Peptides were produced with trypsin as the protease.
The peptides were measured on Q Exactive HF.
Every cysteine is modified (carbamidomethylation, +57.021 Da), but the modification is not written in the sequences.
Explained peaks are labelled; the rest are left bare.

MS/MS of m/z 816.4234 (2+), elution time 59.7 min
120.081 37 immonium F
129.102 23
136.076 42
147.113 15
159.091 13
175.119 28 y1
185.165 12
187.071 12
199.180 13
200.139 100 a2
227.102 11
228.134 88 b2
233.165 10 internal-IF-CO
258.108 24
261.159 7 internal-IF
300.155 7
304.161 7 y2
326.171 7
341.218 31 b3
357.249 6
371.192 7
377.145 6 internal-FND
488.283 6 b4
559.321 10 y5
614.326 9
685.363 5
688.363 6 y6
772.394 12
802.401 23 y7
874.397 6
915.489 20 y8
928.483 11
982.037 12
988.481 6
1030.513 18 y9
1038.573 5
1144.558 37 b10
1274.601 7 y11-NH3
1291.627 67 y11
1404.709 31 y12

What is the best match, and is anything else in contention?
NIIFNDINEAALQ[Deamidated]R
Match probability: 99%
Other contenders: none found

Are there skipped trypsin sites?
None present.

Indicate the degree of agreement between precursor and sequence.
The calculated m/z equals 816.4230; accordingly, the error equals +0.5 ppm.